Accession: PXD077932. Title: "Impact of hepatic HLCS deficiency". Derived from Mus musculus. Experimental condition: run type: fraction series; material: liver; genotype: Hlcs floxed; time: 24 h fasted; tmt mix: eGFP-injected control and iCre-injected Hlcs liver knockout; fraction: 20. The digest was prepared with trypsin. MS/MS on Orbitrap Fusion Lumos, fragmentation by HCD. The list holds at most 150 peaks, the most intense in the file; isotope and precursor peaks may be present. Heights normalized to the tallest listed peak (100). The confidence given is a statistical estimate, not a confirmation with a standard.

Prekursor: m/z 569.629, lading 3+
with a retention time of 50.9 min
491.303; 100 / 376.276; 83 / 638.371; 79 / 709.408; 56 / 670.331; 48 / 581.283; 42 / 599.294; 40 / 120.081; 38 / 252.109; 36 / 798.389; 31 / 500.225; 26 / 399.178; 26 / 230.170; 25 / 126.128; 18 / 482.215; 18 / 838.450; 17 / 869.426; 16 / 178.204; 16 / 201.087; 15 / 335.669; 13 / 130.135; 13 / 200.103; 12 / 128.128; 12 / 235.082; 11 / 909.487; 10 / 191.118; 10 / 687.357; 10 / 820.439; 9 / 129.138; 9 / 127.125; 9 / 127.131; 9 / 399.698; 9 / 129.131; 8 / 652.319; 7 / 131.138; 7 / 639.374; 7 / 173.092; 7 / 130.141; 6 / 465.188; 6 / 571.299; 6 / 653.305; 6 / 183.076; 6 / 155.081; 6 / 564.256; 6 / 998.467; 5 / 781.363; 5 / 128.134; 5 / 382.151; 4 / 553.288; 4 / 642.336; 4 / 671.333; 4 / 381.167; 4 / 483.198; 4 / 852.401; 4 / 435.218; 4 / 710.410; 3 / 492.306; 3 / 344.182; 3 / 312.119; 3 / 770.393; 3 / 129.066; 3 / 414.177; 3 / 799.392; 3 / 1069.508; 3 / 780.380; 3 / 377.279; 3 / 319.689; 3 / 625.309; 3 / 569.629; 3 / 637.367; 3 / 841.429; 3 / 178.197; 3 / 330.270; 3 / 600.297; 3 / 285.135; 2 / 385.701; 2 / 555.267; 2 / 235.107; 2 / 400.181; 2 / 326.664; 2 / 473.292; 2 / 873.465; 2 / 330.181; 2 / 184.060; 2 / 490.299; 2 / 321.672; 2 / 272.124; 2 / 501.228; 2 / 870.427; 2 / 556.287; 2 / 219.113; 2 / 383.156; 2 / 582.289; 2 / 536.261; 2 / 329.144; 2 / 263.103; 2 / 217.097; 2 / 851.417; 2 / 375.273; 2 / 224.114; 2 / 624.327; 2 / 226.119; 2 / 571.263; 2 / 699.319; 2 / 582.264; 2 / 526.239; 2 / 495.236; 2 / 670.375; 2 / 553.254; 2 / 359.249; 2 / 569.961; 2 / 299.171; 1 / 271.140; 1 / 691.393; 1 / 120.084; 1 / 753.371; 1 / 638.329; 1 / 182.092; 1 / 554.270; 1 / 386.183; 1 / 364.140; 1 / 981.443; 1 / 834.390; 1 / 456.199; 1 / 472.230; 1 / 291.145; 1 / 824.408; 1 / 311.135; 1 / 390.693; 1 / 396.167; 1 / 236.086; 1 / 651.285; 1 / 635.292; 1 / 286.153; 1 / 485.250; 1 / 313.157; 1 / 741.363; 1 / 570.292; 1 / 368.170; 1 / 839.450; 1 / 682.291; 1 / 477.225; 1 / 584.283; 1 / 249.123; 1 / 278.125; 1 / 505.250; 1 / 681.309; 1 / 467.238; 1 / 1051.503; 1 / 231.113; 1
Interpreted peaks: y1 +K(tmt) at 376.276, y2 +D at 491.303, y3 +F at 638.371, y3(2+) at 319.689, y4 +A at 709.408, y5 +E at 838.450, y6 +A at 909.487, b2 +NH at 252.109, b3 +F at 399.178, b4 +T at 500.225, b5 +V at 599.294, b6 +A at 670.331, b6(2+) at 335.669, b7 +Q at 798.389, b7(2+) at 399.698, b8 +A at 869.426, b8(2+) at 435.218, b9 +E at 998.467, b10 +A at 1069.508, y1-17 at 359.249, y2-18 at 473.292, y4-18 at 691.393, y5-18 at 820.439, b2-17 at 235.082, b3-18 at 381.167, b3-17 at 382.151, b4-18 at 482.215, b4-17 at 483.198, b5-18 at 581.283, b5-17 at 582.264, b5-18(2+) at 291.145, b6-18 at 652.319, b6-17 at 653.305, b6-18(2+) at 326.664, b7-18 at 780.380, b7-17 at 781.363, b7-18(2+) at 390.693, b8-18 at 851.417, b8-17 at 852.401, b9-17 at 981.443, b10-18 at 1051.503, a2 at 224.114, a4 at 472.230, a5 at 571.299, a6 at 642.336, a7 at 770.393, a8 at 841.429, prec(3+) at 569.629, int(AE-28) at 173.092, int(AE-18) at 183.076, int(AF-28) at 191.118, int(AQ) at 200.103, int(AE) at 201.087, int(AF) at 219.113, int(FT-18) at 231.113, int(FD-28) at 235.107, int(FT) at 249.123, int(FD) at 263.103, int(AQA) at 271.140, int(AEA) at 272.124, int(HF) at 285.135, int(VAQ) at 299.171, int(QAE-18) at 311.135, int(QAE) at 329.144, int(HFT-18) at 368.170, int(HFT) at 386.183, int(AQAE) at 400.181, int(HFTV) at 485.250, imm F at 120.081, intact tag at 230.170, reporter ion at 126.128, reporter ion at 127.125, reporter ion at 127.131, reporter ion at 128.128, reporter ion at 128.134, reporter ion at 129.131, reporter ion at 129.138, reporter ion at 130.135, reporter ion at 130.141, reporter ion at 131.138, b2-17+i at 236.086, y1+i at 377.279, b3-17+i at 383.156, y2+i at 492.306, b4+i at 501.228, prec(3+)+i at 569.961, prec(3+)+2i at 570.292, b5-18+i at 582.289, b5+i at 600.297, y3+i at 639.374, b6+i at 671.333, y4+i at 710.410, b7+i at 799.392, y5+i at 839.450, b8+i at 870.427
Rank 1: NHFTVAQAEAFDK(tmt)
Estimated probability: 99%
Elemental formula: C74[13C]4H116N19[15N]O23 | Theoretical neutral mass: 1705.8627 Da | Backbone bonds with an ion: 11 of 12 | Measured neutral mass: 1705.865 Da | Order not shown by the fragments: N1-H2